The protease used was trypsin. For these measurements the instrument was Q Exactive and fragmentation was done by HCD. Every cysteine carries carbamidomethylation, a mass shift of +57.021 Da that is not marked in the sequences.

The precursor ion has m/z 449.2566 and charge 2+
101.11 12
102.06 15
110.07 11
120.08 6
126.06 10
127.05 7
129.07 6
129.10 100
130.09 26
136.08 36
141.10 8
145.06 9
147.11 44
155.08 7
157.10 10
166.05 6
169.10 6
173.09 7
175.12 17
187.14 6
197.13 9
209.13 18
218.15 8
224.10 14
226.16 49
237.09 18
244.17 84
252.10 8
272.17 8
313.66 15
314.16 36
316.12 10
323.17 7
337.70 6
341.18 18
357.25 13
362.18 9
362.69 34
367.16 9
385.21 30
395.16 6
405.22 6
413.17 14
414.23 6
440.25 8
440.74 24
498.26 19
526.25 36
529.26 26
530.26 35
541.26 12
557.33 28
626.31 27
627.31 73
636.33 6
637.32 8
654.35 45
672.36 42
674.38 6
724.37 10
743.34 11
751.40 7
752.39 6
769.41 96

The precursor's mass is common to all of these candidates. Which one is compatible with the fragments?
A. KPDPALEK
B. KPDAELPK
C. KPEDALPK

KPDAELPK, choice B. Totals of matched b and y ions: 8 for A, 12 for B and 10 for C.

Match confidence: confident, 99%
Peak labels:
129.10 → y1-H2O
769.41 → y7
244.17 → y2
226.16 → b2
654.35 → b6
147.11 → y1
672.36 → y6
526.25 → int. PDAEL
385.21 → y7^2
557.33 → y5
130.09 → y1-NH3
440.74 → parent-NH3^2
209.13 → b2-NH3
341.18 → b3
102.06 → E immonium
413.17 → int. PDAE
357.25 → y3
541.26 → b5
101.11 → a1
316.12 → int. DAE
637.32 → b6-NH3
440.25 → parent-H2O^2
751.40 → b7
323.17 → b3-H2O
636.33 → b6-H2O
752.39 → y7-NH3